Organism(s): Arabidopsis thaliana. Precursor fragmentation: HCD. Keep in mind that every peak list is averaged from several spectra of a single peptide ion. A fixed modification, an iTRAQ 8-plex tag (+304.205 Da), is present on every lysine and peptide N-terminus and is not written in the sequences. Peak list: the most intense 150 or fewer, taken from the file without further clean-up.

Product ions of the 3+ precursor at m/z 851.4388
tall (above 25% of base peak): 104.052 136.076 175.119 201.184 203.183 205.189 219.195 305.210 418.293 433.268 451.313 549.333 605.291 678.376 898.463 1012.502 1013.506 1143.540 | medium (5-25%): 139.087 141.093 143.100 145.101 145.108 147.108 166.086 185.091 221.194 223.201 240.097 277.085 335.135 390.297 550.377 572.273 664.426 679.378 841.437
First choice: LMEYGNMLVM(ox)EQENVK, almost certain, 98%
PTMs: oxidation on M10
Elemental formula: C96[13C]14H182N26[15N]2O34S3
Matched intensity: 58%
Cleavages seen: 10 of 15
Source protein: Ribulose bisphosphate carboxylase/oxygenase activase, chloroplastic (RCA, P10896)
Position in protein: 393-408
Species: Arabidopsis thaliana
Order not fixed by the main ion series: L8-E13
Interpreted peaks:
m/z 104.052: imm(M)
m/z 136.076: imm(Y)
m/z 277.085: internal-M(ox)E
m/z 305.210: tag ion
m/z 335.135: internal-YGN
m/z 390.297: a1
m/z 418.293: b1
m/z 451.313: y1
m/z 549.333: b2
m/z 550.377: y2
m/z 664.426: y3
m/z 678.376: b3
m/z 679.378: b3 M+1
m/z 841.437: b4
m/z 898.463: b5
m/z 1012.502: b6
m/z 1013.506: b6 M+1
m/z 1143.540: b7